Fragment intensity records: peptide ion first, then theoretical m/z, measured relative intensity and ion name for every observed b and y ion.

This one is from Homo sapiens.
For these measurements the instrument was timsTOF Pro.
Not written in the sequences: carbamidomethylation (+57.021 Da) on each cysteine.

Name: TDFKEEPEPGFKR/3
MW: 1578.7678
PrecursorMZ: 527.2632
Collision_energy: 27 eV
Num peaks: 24
217.082 13 b2
302.682 62 y5^2
303.214 10 y2
375.669 13 b6^2
415.730 33 y7^2
424.195 3 b7^2
450.282 17 y3
480.251 21 y8^2
488.717 28 b8^2
492.245 9 b4
507.304 59 y4
544.772 16 y9^2
604.357 100 y5
608.820 17 y10^2
621.288 13 b5
682.354 18 y11^2
733.399 22 y6
739.867 17 y12^2
750.330 30 b6
830.452 29 y7
847.383 14 b7
959.495 5 y8
976.426 11 b8
1088.537 9 y9

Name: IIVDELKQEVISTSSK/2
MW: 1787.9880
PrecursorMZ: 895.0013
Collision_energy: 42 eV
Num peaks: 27
227.175 17 b2
234.145 15 y2
321.177 32 y3
326.244 9 b3
422.225 26 y4
441.271 21 b4
509.257 100 y5
570.313 50 b5
622.341 33 y6
683.397 30 b6
721.409 25 y7
811.492 15 b7
850.452 26 y8
939.551 10 b8
978.510 48 y9
1068.594 13 b9
1106.605 23 y10
1167.662 8 b10
1219.689 12 y11
1280.746 11 b11
1348.732 3 y12
1367.778 4 b12
1463.759 3 y13
1468.826 4 b13
1555.858 1 b14
1562.827 5 y14
1642.890 5 b15

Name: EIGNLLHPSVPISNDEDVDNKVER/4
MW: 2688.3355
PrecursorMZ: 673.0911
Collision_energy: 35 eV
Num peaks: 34
266.166 46 y4^2
300.155 45 b3
304.162 46 y2
323.188 20 y5^2
380.701 33 y6^2
403.230 54 y3
414.198 26 b4
430.235 39 y7^2
487.749 29 y8^2
527.282 18 b5
531.325 85 y4
552.270 59 y9^2
609.784 30 y10^2
640.366 24 b6
645.368 100 y5
666.805 15 y11^2
710.321 57 y12^2
760.395 96 y6
766.863 22 y13^2
777.425 30 b7
815.389 72 y14^2
859.463 92 y7
874.478 24 b8
956.966 24 y17^2
961.510 14 b9
974.490 68 y8
1025.495 31 y18^2
1060.579 5 b10
1103.533 67 y9
1218.560 27 y10
1332.603 35 y11
1419.635 15 y12
1532.719 5 y13
1629.771 14 y14